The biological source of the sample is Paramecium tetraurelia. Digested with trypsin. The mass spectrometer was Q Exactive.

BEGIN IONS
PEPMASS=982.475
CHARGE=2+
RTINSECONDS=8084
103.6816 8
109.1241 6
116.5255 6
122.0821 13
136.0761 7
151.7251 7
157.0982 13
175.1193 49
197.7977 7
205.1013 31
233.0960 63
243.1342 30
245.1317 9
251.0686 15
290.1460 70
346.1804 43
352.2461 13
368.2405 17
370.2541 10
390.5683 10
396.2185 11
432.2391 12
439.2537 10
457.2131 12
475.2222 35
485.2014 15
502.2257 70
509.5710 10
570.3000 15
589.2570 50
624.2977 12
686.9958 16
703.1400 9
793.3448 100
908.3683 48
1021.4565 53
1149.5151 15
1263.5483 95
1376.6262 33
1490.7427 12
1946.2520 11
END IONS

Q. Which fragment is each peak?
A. 175.1193 = y1, 290.1460 = y2, 502.2257 = y4, 589.2570 = y5, 793.3448 = y7, 908.3683 = y8, 1021.4565 = y9, 1149.5151 = y10, 1263.5483 = y11, 1376.6262 = y12, 233.0960 = b2, 346.1804 = b3, 475.2222 = b4, 485.2014 = y4-NH3, 457.2131 = b4-H2O, 570.3000 = b5-H2O, 205.1013 = a2, 243.1342 = int(LE), 245.1317 = int(ML)

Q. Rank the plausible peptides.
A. TMLELLNQLDGFSPDDR - firm

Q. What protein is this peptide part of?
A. AAA+ ATPase domain-containing protein (GSPATT00023663001, A0E5B9), residues 295 to 311 (other genes whose proteins hold it: 2).

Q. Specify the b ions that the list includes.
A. b2, b3 and b4.

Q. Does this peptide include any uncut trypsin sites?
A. No missed sites.